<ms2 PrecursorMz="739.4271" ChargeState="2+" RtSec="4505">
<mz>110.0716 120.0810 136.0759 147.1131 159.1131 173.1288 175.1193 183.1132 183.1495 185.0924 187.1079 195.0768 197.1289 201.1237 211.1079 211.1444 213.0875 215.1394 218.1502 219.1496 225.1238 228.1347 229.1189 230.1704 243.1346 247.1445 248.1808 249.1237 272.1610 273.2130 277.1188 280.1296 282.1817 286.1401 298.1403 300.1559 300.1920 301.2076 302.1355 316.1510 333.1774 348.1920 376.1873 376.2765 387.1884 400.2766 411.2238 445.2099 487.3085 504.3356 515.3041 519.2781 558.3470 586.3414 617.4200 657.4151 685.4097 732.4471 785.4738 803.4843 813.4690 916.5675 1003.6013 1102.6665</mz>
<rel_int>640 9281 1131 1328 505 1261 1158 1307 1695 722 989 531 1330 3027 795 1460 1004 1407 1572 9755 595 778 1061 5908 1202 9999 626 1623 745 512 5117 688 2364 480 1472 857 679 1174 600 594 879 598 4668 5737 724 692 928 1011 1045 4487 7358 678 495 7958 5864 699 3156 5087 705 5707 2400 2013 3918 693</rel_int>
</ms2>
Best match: VFEVSLADLQK(tmt) 99%
Mods: a TMT 6/10/11-plex tag on K11; Chemical formula: C65[13C]4H113N14[15N]O20; Monoisotopic mass: 1476.8391 Da; Explained intensity: 68%; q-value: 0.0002; From protein: Small ribosomal subunit protein eS1 (RpS3A, P55830); Observed mass: 1476.840 Da; Residues whose order the peaks leave open: V1-F2
Peaks accounted for: 120.0810 (imm F), 159.1131 (int(VS-CO)), 173.1288 (int(SL-CO)), 183.1132 (int(SL-H2O)), 187.1079 (int(VS)), 201.1237 (int(SL)), 211.1079 (int(EV-H2O)), 219.1496 (a2+), 229.1189 (int(EV)), 230.1704 (tag ion), 247.1445 (b2+), 249.1237 (int(FE-CO)), 272.1610 (int(SLA)), 277.1188 (int(FE)), 282.1817 (int(VSL-H2O)), 298.1403 (int(EVS-H2O)), 300.1559 (int(LAD)), 300.1920 (int(VSL)), 316.1510 (int(EVS)), 348.1920 (a3+), 376.1873 (b3+), 376.2765 (y1+), 387.1884 (int(SLAD)), 487.3085 (y2-NH3+), 504.3356 (y2+), 617.4200 (y3+), 732.4471 (y4+), 785.4738 (y5-H2O+), 803.4843 (y5+), 916.5675 (y6+), 1003.6013 (y7+), 1102.6665 (y8+)

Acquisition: Sampled organism(s): Drosophila melanogaster. Conditions of this sample: extract: iPOND streptavidin pull-down of EdU-labelled nascent chromatin; multiplexed conditions: EdU pulse and thymidine chase replicates. Digest: trypsin. Fragmentation method: HCD.